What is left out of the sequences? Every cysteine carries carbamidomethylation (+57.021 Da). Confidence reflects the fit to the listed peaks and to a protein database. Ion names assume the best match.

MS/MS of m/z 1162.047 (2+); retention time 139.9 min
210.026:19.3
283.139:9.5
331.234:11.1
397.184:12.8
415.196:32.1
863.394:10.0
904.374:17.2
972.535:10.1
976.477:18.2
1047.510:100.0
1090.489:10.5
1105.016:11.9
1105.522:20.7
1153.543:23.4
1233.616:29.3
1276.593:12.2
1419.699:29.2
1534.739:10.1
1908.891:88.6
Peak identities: 331.23 = y3+; 863.39 = y7+; 976.48 = y8+; 1047.51 = y9+; 1233.62 = y11+; 1419.70 = y13+; 1534.74 = y14+; 1908.89 = y17+; 1105.02 = y20++; 415.20 = b5+; 904.37 = b9+; 1090.49 = b11+; 1276.59 = b13+; 397.18 = b5-H2O+; 1153.54 = precursor-NH3++; 1105.52 = y20++ isotope
Candidate sequences:
1. GGN[Deamidated]GKPNYDSVSVALCEQDLAK [85%]
PTMs: deamidation on N3 | Chemical formula: C97H155N27O37S | Calculated monoisotopic mass: 2322.0798 Da | Share of listed intensity explained: 92% | Cleavages seen: 9 of 21 | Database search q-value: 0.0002 | Residues whose order the peaks leave open: N3-K5, P6-Y8, S10-V11, S12-V13, C16-D19, L20-K22

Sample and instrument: Sample from Pseudomonas putida KT2440. Conditions of this sample: strain: PaW85 (KT2440 isogenic); material: whole cells; genotype: truA deletion; medium: M9 glucose + casamino acids; time: mid-log phase. The protease here was trypsin. For these measurements the instrument was LTQ Orbitrap XL.